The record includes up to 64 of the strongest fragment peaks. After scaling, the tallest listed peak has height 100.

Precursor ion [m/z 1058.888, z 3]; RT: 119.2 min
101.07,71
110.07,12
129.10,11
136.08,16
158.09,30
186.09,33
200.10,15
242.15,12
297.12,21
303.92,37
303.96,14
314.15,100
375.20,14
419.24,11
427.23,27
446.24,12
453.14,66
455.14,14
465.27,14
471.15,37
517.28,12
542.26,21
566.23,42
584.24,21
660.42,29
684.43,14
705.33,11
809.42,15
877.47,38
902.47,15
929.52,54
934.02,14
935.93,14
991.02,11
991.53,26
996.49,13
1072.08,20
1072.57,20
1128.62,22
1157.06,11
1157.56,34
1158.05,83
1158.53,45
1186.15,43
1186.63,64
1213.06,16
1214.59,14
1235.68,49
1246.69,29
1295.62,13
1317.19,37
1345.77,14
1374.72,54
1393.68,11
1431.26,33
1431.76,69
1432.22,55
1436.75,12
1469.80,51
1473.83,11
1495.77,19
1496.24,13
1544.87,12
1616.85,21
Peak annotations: 419.24 -> y3 +FPR, 660.42 -> y5 +KL, 929.52 -> y8 +PGD, 465.27 -> y8++, 1469.80 -> y13, 1616.85 -> y14 +F, 877.47 -> y15++ +H, 934.02 -> y16++ +I, 1072.08 -> y18++ +YI, 1128.62 -> y19++ +L, 1186.15 -> y20++ +D, 1235.68 -> y21++ +V, 1317.19 -> y22++ +Y, 1374.72 -> y23++ +D, 1431.26 -> y24++ +L, 186.09 -> b2 +NA, 314.15 -> b3 +Q, 427.23 -> b4 +L, 542.26 -> b5 +D, 705.33 -> b6 +Y, 297.12 -> b3-NH3, 158.09 -> a2, 200.10 -> internal-AQ, 242.15 -> internal-QL, 101.07 -> Imm-Q, 110.07 -> Imm-H, 136.08 -> Imm-Y, 1431.76 -> y24++ iso1
Candidates:
- NAQLDYVDLYIIHFPMALQPGDKLFPR - high
Molecular formula: C149H224N36O39S | Backbone bonds with an ion: 15 of 26 | Source protein: 3-alpha-hydroxysteroid dehydrogenase type 1 (Akr1c14, Q91WT7) | Residues: 105-131 | Taxon: Mus musculus

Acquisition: Sample from Mus musculus. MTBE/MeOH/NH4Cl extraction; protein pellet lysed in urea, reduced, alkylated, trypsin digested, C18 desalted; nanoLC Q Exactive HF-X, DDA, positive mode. Experimental condition: genotype: wild type; health: healthy. Peptides were generated by digestion with trypsin. The spectra come from Q Exactive HF-X, and fragmentation was by HCD.